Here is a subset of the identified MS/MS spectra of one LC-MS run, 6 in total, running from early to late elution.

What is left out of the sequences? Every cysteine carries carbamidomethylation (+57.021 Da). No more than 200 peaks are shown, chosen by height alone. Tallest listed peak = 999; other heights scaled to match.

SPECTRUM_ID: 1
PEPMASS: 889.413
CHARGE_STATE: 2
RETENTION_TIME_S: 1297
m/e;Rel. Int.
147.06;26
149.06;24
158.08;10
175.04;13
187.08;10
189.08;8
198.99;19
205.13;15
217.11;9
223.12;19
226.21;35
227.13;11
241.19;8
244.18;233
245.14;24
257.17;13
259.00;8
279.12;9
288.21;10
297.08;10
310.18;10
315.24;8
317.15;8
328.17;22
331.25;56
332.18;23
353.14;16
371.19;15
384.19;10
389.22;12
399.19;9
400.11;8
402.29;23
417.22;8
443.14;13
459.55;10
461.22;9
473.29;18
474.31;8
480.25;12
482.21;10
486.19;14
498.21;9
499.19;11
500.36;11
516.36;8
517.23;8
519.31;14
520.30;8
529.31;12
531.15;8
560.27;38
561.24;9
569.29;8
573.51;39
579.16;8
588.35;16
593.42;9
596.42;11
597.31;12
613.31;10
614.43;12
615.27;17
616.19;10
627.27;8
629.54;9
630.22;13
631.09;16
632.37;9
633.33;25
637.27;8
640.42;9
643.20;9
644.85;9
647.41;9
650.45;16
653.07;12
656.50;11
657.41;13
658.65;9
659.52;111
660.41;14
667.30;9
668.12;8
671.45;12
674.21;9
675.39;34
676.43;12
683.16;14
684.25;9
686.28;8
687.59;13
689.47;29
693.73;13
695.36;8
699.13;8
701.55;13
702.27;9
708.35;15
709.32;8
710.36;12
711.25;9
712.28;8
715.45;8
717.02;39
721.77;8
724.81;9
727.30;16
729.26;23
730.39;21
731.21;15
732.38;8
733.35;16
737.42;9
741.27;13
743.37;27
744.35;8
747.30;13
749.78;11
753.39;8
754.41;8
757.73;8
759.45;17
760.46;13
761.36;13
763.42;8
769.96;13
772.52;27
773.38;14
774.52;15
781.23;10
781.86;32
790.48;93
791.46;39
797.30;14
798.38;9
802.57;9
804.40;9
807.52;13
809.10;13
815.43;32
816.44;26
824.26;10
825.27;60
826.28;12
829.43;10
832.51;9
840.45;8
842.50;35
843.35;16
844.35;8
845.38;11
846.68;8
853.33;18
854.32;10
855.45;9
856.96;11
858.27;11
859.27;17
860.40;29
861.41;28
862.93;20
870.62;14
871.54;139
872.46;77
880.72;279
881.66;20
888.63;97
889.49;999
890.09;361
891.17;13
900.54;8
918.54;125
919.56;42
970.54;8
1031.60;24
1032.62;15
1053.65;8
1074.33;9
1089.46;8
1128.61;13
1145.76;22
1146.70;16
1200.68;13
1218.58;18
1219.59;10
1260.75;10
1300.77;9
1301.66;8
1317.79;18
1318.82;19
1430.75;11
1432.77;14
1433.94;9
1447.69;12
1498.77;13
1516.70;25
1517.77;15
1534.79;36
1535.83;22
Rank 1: ESEDGDNIKTESAASPK
How sure: 0.99
Elemental formula: C71H116N20O33
Theoretical neutral mass: 1776.8014 Da
Assignments: 147.06: y1, 244.18: y2, 331.25: y3, 402.29: y4, 473.29: y5, 560.27: y6, 689.47: y7, 790.48: y8, 918.54: y9, 1031.60: y10, 1145.76: y11, 573.51: y11++, 1260.75: y12, 1317.79: y13, 659.52: y13++, 1432.77: y14, 717.02: y14++, 825.27: y16++, 217.11: b2, 461.22: b4, 633.33: b6, 747.30: b7, 860.40: b8, 1089.46: b10, 1218.58: b11, 1447.69: b14, 1534.79: b15, 226.21: y2-H2O, 900.54: y9-H2O, 1128.61: y11-NH3, 328.17: b3-H2O, 615.27: b6-H2O, 729.26: b7-H2O, 842.50: b8-H2O, 1516.70: b15-H2O, 880.72: precursor-H2O++, 561.24: y6 iso1, 791.46: y8 iso1, 919.56: y9 iso1, 1032.62: y10 iso1, 1146.70: y11 iso1, 1219.59: b11 iso1, 1433.94: y14 iso1, 1517.77: b15-H2O iso1, 1535.83: b15 iso1

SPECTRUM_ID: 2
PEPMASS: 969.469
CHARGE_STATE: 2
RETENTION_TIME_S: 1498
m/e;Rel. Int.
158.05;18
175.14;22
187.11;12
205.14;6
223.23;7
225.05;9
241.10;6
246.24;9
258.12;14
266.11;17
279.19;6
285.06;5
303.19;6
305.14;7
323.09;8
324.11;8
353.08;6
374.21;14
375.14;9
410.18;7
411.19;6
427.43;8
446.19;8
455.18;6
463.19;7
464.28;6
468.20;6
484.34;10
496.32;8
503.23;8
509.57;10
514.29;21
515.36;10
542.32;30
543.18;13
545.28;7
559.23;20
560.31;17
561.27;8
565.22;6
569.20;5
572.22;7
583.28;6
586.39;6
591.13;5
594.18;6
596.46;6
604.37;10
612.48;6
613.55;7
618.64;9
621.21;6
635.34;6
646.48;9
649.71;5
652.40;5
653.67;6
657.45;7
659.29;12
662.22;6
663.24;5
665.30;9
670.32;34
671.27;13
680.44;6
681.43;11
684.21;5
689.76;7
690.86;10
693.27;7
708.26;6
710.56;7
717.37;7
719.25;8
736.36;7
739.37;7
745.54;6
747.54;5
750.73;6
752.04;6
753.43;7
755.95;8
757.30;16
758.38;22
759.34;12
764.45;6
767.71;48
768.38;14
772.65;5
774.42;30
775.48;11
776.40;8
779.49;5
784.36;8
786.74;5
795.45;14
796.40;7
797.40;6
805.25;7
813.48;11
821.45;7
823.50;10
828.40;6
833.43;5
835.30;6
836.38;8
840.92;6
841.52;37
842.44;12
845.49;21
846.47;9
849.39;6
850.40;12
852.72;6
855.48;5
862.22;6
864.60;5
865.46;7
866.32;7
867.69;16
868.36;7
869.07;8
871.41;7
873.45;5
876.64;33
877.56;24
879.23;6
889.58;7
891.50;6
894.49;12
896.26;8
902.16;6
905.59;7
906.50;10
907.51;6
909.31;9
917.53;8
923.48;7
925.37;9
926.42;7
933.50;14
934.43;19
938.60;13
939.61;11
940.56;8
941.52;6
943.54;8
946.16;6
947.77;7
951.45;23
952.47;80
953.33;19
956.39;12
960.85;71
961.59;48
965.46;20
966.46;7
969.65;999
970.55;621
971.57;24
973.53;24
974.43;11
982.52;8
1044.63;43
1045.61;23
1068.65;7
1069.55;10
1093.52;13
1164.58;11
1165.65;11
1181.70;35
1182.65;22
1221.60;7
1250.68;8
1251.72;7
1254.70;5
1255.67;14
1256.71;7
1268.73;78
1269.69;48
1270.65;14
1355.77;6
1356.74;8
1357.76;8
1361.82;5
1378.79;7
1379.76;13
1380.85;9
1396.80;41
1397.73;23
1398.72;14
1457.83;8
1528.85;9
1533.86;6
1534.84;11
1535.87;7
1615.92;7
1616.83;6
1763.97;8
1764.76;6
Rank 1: GEAFHQSHAQAGLTEAQR
How sure: 0.99
Elemental formula: C81H124N28O28
Theoretical neutral mass: 1936.9140 Da
Assignments: 175.14: y1, 303.19: y2, 374.21: y3, 503.23: y4, 604.37: y5, 717.37: y6, 774.42: y7, 845.49: y8, 973.53: y9, 1044.63: y10, 1181.70: y11, 1268.73: y12, 1396.80: y13, 1533.86: y14, 767.71: y14++, 876.64: y16++, 187.11: b2, 258.12: b3, 542.32: b5, 670.32: b6, 757.30: b7, 894.49: b8, 965.46: b9, 1093.52: b10, 1164.58: b11, 1221.60: b12, 1763.97: b17, 586.39: y5-H2O, 1250.68: y12-H2O, 1378.79: y13-H2O, 1379.76: y13-NH3, 652.40: b6-H2O, 739.37: b7-H2O, 514.29: a5, 960.85: precursor-H2O++, 543.18: b5 iso1, 671.27: b6 iso1, 775.48: y7 iso1, 846.47: y8 iso1, 966.46: b9 iso1, 974.43: y9 iso1, 1045.61: y10 iso1, 1182.65: y11 iso1, 1251.72: y12-H2O iso1, 1269.69: y12 iso1, 1380.85: y13-NH3 iso1, 1397.73: y13 iso1

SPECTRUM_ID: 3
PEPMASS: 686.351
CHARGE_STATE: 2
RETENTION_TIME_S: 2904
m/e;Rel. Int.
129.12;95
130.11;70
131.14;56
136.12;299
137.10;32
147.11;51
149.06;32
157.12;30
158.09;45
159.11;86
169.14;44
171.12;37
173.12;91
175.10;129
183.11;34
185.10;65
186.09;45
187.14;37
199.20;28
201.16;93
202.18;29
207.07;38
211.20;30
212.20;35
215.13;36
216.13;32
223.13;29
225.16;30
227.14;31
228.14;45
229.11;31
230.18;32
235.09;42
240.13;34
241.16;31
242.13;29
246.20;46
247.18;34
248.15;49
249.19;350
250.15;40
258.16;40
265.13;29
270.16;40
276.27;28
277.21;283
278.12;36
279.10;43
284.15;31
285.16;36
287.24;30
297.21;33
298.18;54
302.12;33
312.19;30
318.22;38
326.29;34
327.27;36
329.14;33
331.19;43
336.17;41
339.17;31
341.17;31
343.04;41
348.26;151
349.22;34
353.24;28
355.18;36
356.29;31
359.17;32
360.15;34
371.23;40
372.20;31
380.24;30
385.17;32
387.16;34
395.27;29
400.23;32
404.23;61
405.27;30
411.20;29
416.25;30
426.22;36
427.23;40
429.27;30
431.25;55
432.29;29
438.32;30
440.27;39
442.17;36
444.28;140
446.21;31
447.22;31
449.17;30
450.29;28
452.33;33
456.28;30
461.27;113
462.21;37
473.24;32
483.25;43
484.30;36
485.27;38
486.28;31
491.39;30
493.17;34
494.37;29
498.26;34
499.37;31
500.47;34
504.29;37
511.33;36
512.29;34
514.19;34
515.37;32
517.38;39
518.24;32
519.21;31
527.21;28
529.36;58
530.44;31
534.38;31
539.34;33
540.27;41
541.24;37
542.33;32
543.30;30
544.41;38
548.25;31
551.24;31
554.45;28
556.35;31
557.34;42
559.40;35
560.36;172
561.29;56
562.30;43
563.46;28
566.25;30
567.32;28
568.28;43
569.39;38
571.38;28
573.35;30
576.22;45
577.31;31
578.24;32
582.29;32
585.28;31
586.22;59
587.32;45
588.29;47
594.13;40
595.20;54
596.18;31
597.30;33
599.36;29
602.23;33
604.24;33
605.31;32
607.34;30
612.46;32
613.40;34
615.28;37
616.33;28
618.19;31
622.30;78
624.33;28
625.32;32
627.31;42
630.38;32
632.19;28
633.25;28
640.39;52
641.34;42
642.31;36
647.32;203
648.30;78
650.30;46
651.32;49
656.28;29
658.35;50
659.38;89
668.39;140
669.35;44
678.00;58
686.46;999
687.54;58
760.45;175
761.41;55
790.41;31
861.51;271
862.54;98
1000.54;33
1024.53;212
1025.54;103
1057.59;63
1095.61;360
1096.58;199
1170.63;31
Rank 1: YLAYTLSVGGGDR
How sure: 0.99
Elemental formula: C61H94N16O20
Theoretical neutral mass: 1370.6830 Da
Assignments: 175.10: y1, 404.23: y4, 461.27: y5, 560.36: y6, 647.32: y7, 760.45: y8, 861.51: y9, 1024.53: y10, 1095.61: y11, 277.21: b2, 348.26: b3, 511.33: b4, 157.12: y1-H2O, 444.28: y5-NH3, 249.19: a2, 462.21: y5 iso1, 561.29: y6 iso1, 648.30: y7 iso1, 761.41: y8 iso1, 862.54: y9 iso1, 1096.58: y11 iso1

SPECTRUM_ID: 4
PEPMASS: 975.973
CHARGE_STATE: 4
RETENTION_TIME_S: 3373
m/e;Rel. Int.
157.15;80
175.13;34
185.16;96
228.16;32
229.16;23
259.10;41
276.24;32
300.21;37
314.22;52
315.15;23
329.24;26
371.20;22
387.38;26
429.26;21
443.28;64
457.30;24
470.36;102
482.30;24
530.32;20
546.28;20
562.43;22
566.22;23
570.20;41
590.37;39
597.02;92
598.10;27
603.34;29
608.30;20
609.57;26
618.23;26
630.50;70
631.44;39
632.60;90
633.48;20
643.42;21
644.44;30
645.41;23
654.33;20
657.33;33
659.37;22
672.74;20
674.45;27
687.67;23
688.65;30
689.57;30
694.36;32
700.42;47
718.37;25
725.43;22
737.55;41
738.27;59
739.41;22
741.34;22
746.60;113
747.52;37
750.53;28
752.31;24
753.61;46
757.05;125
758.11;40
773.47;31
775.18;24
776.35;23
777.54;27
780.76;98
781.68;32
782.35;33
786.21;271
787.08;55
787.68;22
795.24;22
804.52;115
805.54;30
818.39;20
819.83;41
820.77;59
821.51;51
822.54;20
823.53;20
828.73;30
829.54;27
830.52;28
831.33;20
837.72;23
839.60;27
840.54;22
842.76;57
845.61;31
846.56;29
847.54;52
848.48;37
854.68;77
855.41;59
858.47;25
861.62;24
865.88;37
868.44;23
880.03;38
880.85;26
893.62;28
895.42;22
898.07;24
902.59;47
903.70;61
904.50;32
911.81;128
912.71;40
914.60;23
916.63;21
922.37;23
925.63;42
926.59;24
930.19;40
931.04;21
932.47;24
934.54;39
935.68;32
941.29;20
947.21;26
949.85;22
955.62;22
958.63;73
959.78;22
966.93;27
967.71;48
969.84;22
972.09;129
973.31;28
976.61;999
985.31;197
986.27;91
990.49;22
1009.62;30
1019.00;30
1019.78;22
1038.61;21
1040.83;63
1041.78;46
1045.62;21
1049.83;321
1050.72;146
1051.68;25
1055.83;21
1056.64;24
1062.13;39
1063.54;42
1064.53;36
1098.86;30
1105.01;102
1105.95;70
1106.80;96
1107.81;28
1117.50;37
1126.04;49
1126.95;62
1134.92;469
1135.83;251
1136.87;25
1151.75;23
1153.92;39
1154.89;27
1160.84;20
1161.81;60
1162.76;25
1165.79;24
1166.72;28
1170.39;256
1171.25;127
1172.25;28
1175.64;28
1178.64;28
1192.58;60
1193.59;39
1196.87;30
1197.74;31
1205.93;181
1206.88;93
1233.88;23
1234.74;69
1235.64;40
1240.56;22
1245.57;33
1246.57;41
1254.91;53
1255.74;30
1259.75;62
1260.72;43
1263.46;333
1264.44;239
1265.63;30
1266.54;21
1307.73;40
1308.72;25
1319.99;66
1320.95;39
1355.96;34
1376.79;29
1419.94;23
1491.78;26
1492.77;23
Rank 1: ALEEFKESEEALDAAGIEFNHPVDENNEEVLTRR
How sure: 0.99
Elemental formula: C167H258N46O62
Theoretical neutral mass: 3899.8450 Da
Assignments: 175.13: y1, 644.44: y5, 773.47: y6, 1259.75: y10, 630.50: y10++, 786.21: y13++, 854.68: y14++, 985.31: y16++, 1049.83: y17++, 1134.92: y19++, 757.05: y19+++, 1170.39: y20++, 1205.93: y21++, 1319.99: y23++, 1062.13: y28+++, 185.16: b2, 314.22: b3, 443.28: b4, 590.37: b5, 718.37: b6, 847.54: b7, 934.54: b8, 1063.54: b9, 1192.58: b10, 597.02: b10++, 632.60: b11++, 1376.79: b12, 746.60: b13++, 1246.57: b11-NH3, 1263.46: b11 or y22++, 1064.53: b9 iso1, 1193.59: b10 iso1, 1260.72: y10 iso1

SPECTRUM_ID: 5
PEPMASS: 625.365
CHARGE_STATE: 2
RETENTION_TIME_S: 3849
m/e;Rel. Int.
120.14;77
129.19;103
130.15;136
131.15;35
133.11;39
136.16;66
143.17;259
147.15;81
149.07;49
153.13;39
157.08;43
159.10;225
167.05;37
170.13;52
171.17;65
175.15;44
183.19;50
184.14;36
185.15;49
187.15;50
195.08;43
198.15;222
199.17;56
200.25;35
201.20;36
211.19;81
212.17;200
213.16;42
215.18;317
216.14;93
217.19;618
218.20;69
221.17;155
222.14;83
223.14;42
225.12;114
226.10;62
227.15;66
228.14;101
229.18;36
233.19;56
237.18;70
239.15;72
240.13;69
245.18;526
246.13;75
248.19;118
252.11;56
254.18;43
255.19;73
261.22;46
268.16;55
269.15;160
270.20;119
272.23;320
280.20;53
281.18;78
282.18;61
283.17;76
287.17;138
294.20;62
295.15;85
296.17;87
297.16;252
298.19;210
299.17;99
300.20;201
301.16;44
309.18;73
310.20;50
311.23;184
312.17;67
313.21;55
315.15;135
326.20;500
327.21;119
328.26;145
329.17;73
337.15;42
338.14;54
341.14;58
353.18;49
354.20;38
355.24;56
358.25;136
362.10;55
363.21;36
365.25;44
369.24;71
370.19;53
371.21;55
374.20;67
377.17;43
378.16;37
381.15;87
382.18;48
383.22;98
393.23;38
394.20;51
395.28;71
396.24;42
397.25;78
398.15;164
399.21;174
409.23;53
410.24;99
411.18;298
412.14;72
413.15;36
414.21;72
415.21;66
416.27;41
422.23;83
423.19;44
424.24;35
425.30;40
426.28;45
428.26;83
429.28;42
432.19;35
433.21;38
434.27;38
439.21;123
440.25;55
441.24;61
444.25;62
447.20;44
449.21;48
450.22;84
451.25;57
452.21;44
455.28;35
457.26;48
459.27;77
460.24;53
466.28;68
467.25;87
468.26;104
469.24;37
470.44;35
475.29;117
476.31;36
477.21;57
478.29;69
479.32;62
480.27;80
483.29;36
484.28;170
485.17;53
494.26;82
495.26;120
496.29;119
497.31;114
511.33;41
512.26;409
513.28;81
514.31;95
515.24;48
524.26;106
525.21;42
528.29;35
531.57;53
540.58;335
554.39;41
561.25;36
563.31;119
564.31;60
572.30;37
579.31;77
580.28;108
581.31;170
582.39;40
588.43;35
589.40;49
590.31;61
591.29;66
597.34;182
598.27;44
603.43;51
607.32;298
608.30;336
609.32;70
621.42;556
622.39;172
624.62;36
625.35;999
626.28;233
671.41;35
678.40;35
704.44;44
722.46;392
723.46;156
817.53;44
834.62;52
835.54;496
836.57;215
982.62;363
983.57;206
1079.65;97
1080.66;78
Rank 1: GLPFITPLYTK
How sure: 0.99
Elemental formula: C62H96N12O15
Theoretical neutral mass: 1248.7118 Da
Assignments: 147.15: y1, 248.19: y2, 411.18: y3, 524.26: y4, 621.42: y5, 722.46: y6, 835.54: y7, 982.62: y8, 1079.65: y9, 540.58: y9++, 171.17: b2, 268.16: b3, 528.29: b5, 129.19: y1-H2O, 130.15: y1-NH3, 393.23: y3-H2O, 394.20: y3-NH3, 603.43: y5-H2O, 704.44: y6-H2O, 817.53: y7-H2O, 153.13: b2-H2O, 397.25: b4-H2O, 143.17: a2, 120.14: imm F, 136.16: imm Y, 412.14: y3 iso1, 525.21: y4 iso1, 622.39: y5 iso1, 723.46: y6 iso1, 836.57: y7 iso1, 983.57: y8 iso1, 1080.66: y9 iso1

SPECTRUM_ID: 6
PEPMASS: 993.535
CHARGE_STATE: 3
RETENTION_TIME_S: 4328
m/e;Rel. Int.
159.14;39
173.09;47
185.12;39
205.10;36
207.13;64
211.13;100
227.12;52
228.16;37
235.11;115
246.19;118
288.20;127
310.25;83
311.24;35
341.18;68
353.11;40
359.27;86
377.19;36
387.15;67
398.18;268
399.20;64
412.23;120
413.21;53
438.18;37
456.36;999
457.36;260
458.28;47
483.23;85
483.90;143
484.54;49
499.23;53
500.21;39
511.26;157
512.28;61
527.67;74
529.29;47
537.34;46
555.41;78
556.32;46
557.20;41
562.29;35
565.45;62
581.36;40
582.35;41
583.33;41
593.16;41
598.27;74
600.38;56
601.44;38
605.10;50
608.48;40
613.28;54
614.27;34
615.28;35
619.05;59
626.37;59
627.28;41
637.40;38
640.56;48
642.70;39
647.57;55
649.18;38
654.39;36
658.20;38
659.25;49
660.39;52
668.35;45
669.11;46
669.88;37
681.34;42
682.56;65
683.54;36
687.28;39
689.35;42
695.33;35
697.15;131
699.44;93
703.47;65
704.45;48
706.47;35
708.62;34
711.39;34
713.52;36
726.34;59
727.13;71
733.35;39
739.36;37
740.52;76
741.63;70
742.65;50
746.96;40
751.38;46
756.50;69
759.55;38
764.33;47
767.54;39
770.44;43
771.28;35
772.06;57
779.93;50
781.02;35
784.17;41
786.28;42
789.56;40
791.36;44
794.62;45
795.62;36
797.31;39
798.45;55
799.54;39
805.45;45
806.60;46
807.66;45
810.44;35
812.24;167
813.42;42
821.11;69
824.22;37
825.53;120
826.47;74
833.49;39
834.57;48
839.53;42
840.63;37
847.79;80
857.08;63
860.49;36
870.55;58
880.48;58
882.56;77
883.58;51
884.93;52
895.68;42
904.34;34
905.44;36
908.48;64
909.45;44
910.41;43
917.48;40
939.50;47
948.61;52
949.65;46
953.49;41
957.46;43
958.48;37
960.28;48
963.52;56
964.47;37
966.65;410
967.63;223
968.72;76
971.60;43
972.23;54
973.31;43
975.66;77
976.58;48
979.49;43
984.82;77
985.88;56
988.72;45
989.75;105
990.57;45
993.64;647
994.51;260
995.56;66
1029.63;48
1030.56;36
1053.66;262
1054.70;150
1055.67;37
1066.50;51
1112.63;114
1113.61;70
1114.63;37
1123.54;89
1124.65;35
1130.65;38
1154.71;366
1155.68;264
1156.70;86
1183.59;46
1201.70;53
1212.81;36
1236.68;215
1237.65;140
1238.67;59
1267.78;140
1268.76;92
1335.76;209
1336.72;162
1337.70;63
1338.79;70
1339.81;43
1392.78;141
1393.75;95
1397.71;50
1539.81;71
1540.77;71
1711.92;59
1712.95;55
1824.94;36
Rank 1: SFYLPYHSAGLVGFTAITSPENAVPLVK
How sure: 0.99
Elemental formula: C141H212N32O39
Theoretical neutral mass: 2977.5589 Da
Assignments: 246.19: y2, 359.27: y3, 456.36: y4, 555.41: y5, 740.52: y7, 966.65: y9, 483.90: y9++, 1053.66: y10, 1154.71: y11, 1267.78: y12, 1338.79: y13, 235.11: b2, 398.18: b3, 511.26: b4, 908.48: b7, 1066.50: b9, 1123.54: b10, 1236.68: b11, 1335.76: b12, 1392.78: b13, 697.15: b13++, 1539.81: b14, 1711.92: b16, 1824.94: b17, 812.24: b15-H2O++, 207.13: a2, 399.20: b3 iso1, 457.36: y4 iso1, 512.28: b4 iso1, 909.45: b7 iso1, 967.63: y9 iso1, 1054.70: y10 iso1, 1124.65: b10 iso1, 1155.68: y11 iso1, 1237.65: b11 iso1, 1268.76: y12 iso1, 1336.72: b12 iso1, 1339.81: y13 iso1, 1393.75: b13 iso1, 1540.77: b14 iso1, 1712.95: b16 iso1

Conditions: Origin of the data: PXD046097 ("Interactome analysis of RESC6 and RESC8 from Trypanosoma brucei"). The sample under study is from Trypanosoma brucei. Recorded for this sample: strain: procyclic form 29-13; material: mitochondrial extract; extract: streptavidin pulldown of biotinylated proteins; genotype: RESC6-TurboID, RESC14 RNAi. Proteins were digested with trypsin. These are HCD spectra acquired on Orbitrap Fusion Lumos. Fragment tolerance: 0.5 m/z.